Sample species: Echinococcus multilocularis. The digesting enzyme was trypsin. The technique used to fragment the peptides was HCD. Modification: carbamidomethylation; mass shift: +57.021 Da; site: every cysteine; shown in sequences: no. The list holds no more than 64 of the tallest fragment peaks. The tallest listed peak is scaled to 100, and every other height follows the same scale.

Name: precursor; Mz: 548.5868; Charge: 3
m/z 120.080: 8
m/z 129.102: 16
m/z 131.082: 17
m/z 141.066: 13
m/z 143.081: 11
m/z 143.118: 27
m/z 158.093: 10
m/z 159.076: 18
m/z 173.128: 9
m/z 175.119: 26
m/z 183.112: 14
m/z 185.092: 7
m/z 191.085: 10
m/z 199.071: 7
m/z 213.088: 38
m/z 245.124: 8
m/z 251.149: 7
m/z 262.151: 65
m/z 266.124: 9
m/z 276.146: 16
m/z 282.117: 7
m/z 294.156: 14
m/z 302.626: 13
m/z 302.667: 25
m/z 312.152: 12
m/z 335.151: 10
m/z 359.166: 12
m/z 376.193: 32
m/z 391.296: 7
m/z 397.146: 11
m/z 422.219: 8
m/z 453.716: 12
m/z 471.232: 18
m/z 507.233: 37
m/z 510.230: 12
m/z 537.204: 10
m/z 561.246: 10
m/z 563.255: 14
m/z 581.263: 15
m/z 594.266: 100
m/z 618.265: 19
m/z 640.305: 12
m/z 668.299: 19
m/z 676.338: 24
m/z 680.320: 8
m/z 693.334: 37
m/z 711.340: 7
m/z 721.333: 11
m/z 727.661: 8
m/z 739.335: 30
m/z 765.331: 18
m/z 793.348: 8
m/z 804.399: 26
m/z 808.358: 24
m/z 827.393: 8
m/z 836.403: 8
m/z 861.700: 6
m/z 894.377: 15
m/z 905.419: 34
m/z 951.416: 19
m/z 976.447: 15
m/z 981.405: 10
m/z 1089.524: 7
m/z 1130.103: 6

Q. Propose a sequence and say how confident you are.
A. GTDGSHLAPDVSMNSR
Confidence in the match: 99%

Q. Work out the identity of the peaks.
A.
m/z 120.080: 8 ?
m/z 129.102: 16 ?
m/z 131.082: 17 a2+
m/z 141.066: 13 b2-H2O+
m/z 143.081: 11 ?
m/z 143.118: 27 ?
m/z 158.093: 10 y1-NH3+
m/z 159.076: 18 b2+
m/z 173.128: 9 ?
m/z 175.119: 26 y1+
m/z 183.112: 14 ?
m/z 185.092: 7 int(PD-CO)
m/z 191.085: 10 ?
m/z 199.071: 7 ?
m/z 213.088: 38 int(PD)
m/z 245.124: 8 y2-NH3+
m/z 251.149: 7 int(HL)
m/z 262.151: 65 y2+
m/z 266.124: 9 ?
m/z 276.146: 16 ?
m/z 282.117: 7 int(GSH)
m/z 294.156: 14 ?
m/z 302.626: 13 ?
m/z 302.667: 25 ?
m/z 312.152: 12 ?
m/z 335.151: 10 ?
m/z 359.166: 12 y3-NH3+
m/z 376.193: 32 y3+
m/z 391.296: 7 ?
m/z 397.146: 11 int(DGSH)
m/z 422.219: 8 ?
m/z 453.716: 12 ?
m/z 471.232: 18 ?
m/z 507.233: 37 y4+
m/z 510.230: 12 ?
m/z 537.204: 10 b6-H2O+
m/z 561.246: 10 ?
m/z 563.255: 14 ?
m/z 581.263: 15 ?
m/z 594.266: 100 y5+
m/z 618.265: 19 ?
m/z 640.305: 12 a7+
m/z 668.299: 19 b7+
m/z 676.338: 24 ?
m/z 680.320: 8 ?
m/z 693.334: 37 y6+
m/z 711.340: 7 a8+
m/z 721.333: 11 b8-H2O+
m/z 727.661: 8 ?
m/z 739.335: 30 b8+
m/z 765.331: 18 ?
m/z 793.348: 8 ?
m/z 804.399: 26 ?
m/z 808.358: 24 y7+
m/z 827.393: 8 ?
m/z 836.403: 8 ?
m/z 861.700: 6 ?
m/z 894.377: 15 ?
m/z 905.419: 34 y8+
m/z 951.416: 19 b10+
m/z 976.447: 15 y9+
m/z 981.405: 10 ?
m/z 1089.524: 7 y10+
m/z 1130.103: 6 ?
Another precursor seems to contribute: LSEFGPECR (2+, m/z 547.75): y2+ 335.15, y4+ 561.25, y5+ 618.27, y6+ 765.33, y7+ 894.38, y8+ 981.41